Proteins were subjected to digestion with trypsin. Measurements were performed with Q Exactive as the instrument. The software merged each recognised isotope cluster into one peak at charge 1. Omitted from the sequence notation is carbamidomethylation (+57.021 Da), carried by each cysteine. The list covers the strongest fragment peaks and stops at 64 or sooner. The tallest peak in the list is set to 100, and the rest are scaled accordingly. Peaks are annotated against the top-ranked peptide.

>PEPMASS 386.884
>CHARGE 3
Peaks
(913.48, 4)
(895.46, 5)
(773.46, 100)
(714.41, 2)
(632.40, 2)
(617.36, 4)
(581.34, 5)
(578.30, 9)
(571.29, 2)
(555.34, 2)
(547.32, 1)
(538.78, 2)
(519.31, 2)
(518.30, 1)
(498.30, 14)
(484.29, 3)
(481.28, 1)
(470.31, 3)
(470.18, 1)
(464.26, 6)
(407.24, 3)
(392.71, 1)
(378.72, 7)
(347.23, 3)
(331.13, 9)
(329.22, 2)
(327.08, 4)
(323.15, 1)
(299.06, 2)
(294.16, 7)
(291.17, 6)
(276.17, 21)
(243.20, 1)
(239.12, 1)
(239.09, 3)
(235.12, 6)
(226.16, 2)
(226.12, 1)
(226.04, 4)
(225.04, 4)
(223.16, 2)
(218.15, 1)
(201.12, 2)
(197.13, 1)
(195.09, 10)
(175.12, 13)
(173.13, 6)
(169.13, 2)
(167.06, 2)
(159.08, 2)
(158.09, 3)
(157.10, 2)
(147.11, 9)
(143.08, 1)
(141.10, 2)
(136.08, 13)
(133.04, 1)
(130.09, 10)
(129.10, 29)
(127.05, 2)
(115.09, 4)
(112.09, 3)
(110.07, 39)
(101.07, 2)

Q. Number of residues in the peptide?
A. 11 residues.

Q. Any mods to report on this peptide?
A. None.

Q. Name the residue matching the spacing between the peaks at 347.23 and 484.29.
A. That is a gap of 137.06, so it matches histidine (H) (residue mass 137.06).

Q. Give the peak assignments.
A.
* 147.11 = y1
* 347.23 = y3
* 484.29 = y4
* 581.34 = y5
* 291.17 = y5++
* 195.09 = b2
* 294.16 = b3
* 407.24 = b4
* 464.26 = b5
* 578.30 = b6
* 129.10 = y1-H2O
* 130.09 = y1-NH3
* 329.22 = y3-H2O
* 895.46 = b9-H2O
* 110.07 = immonium H

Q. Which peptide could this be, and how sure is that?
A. HGVLGNPHTVK
Conf.: confident, 99%

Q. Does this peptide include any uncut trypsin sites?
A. Zero.

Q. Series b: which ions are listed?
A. b2, b3, b4, b5 and b6.

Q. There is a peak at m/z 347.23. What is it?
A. The peak at m/z 347.23 belongs to y3, i.e. the last 3 residues (TVK), charge 1+.

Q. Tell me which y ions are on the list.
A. y1, y3, y4 and y5.